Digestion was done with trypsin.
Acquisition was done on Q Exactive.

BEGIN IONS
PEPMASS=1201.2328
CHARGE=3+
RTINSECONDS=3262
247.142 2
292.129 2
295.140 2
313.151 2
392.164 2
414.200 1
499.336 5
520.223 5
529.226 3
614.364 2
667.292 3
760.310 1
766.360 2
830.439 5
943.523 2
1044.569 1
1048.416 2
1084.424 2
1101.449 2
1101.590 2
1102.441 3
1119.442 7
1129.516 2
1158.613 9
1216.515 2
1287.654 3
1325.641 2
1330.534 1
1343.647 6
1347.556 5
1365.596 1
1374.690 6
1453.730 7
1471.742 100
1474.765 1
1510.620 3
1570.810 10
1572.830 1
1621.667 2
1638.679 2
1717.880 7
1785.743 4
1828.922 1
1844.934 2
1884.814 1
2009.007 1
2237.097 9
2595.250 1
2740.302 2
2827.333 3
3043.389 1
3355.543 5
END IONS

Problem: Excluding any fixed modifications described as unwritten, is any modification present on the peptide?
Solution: No modification to report.

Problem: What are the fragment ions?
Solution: 499.34 is y4+; 614.36 is y5+; 830.44 is y7+; 943.52 is y8+; 1044.57 is y9+; 1101.59 is y10+; 1158.61 is y11+; 1287.65 is y12+; 1374.69 is y13+; 1471.74 is y14+; 1570.81 is y15+; 1717.88 is y16+; 2009.01 is y18+; 2237.10 is y20+; 2740.30 is y26+; 2827.33 is y27+; 3043.39 is y29+; 3355.54 is y32+; 247.14 is b2+; 1365.60 is b14+; 1884.81 is b18+; 1453.73 is y14-H2O+; 1828.92 is y17-NH3+; 292.13 is internal-YQ; 295.14 is internal-PSQ-H2O; 313.15 is internal-PSQ; 392.16 is internal-PMY; 414.20 is internal-PSQT; 520.22 is internal-PMYQ; 529.23 is internal-PSQTD; 667.29 is internal-PMYQF; 766.36 is internal-PMYQFV

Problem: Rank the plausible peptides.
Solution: FVPSQTDSGSSSNAPMYQFVPSEGGTISEDRPVK
Match confidence: almost certain